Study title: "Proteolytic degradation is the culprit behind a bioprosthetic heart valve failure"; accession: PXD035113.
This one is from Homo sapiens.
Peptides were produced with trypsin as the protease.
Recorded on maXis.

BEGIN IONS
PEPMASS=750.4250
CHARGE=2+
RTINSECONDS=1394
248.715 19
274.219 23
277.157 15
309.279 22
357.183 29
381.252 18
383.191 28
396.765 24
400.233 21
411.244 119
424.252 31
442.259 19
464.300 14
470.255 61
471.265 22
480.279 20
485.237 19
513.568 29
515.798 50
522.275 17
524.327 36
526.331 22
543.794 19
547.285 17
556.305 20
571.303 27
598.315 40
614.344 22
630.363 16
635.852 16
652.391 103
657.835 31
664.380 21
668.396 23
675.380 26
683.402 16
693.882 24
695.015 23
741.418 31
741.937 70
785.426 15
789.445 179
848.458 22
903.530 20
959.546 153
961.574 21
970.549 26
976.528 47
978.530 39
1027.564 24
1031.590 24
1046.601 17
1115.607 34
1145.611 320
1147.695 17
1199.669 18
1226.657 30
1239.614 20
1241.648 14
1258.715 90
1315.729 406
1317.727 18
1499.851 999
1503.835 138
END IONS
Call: LAGLDAGLHQLHVR
Estimated confidence: 0.99
Also possible: n/a
PTMs: none
Molecular formula: C66H110N22O18
Bonds covered: 12 of 13
Source protein: C-type lectin domain family 11 member A (CLEC11A, Q9Y240)
Organism: Homo sapiens
Neutral mass: 1498.835 Da
Residues whose order the peaks leave open: V13-R14
Fragment annotation: y3 411.244, b5 470.255, y8²⁺ 480.279, y9²⁺ 515.798, y4 524.327, b7 598.315, y5 652.391, y13²⁺ 693.882, prec-H2O²⁺ 741.418, y6 789.445, b9 848.458, y8 959.546, b10 976.528, y10 1145.611, b12 1226.657, y11 1258.715, y12 1315.729